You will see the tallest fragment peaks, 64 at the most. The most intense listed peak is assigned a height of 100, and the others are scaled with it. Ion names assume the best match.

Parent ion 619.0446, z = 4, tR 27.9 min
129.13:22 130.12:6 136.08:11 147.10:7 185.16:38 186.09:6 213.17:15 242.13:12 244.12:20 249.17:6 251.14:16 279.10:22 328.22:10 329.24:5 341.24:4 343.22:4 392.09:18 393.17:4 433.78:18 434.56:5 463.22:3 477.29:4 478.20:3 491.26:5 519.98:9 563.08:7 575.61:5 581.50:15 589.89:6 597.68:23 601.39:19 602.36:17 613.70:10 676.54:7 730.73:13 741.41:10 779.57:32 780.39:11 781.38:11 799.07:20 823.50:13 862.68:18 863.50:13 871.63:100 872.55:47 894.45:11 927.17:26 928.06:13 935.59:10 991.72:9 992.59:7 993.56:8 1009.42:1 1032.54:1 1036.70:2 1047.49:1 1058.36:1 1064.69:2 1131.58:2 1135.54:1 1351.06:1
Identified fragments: y1 +K (147.10), y3 +MN (392.09), y9 (1047.49), y12 2+ +QER (730.73), y13 2+ +P (779.57), y13 3+ (519.98), y15 2+ +PS (871.63), y15 3+ (581.50), y16 2+ +Q (935.59), y17 2+ +I (991.72), b2 +VL (213.17), b3 +D (328.22), b4 +Y (491.26), y1-H2O (129.13), y2-NH3 (244.12), a2 (185.16), a4 (463.22), imm. Y (136.08), y3 M+1 (393.17)
Matches:
- VLDYIQPSPQEREHSGMNMNK - 0.99
Mods: none
Theoretical neutral mass: 2472.1526 Da
Precursor mass error: -1.3 ppm
Share of listed intensity explained: 45%
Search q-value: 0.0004
Organism: Mus musculus
Order not fixed by the main ion series: V1-L2, P7-S8, Q10-R12, E13-N18, M19-N20

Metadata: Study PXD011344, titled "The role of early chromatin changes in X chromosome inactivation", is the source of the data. Material from Mus musculus was analysed. Experimental condition: strain: TX1072 female embryonic stem cell line or derived clone; material: embryonic stem cell nuclear extract; extract: anti-FLAG immunoprecipitation, on-bead digest. Digestion was done with trypsin. Instrument: Orbitrap Fusion (fragmentation by HCD). The fragment scans are low resolution (about ±0.5 m/z).